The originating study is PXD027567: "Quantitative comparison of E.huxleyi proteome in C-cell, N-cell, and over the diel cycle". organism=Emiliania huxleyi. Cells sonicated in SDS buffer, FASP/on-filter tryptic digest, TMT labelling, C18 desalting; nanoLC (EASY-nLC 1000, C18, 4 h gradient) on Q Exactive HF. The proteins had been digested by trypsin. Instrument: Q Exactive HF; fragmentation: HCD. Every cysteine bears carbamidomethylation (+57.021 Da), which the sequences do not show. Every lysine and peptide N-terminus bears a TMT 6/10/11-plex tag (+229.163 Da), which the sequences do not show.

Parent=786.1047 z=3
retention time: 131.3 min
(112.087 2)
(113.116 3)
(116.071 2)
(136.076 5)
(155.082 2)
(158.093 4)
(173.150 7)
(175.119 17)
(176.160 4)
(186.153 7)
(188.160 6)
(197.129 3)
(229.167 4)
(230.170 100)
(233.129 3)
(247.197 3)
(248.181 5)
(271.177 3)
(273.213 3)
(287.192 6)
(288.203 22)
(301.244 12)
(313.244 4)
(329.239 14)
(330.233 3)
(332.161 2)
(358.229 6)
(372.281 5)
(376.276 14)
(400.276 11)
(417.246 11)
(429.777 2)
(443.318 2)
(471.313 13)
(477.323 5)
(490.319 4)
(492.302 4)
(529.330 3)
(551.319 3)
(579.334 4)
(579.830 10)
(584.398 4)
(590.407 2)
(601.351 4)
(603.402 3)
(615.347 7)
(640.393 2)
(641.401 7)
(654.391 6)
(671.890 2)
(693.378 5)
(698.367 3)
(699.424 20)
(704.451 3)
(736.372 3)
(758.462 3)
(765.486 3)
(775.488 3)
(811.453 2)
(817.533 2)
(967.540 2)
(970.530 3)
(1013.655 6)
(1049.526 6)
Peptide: VYSNVTGKPYASVDEIR, very high, 99%
Modifications: only the fixed ones | Molecular formula: C100[13C]8H172N24[15N]2O32 | Calculated mass: 2355.2840 Da | Intensity explained: 50% | Precursor neutral mass: 2355.292 Da | Residues the ladder does not order: V5-K8, P9-D14
Fragment matches: 175.12 is y1+ +R; 288.20 is y2+ +I; 417.25 is y3+ +E; 1049.53 is y9+; 329.24 is b1+ +V; 492.30 is b2+ +Y; 579.33 is b3+ +S; 693.38 is b4+ +N; 654.39 is b8++; 970.53 is b14++; 158.09 is y1-NH3+; 271.18 is y2-NH3+; 811.45 is b11-NH3++; 301.24 is a1+; 332.16 is int PYA; 112.09 is imm R-NH3; 136.08 is imm Y; 230.17 is cleaved tag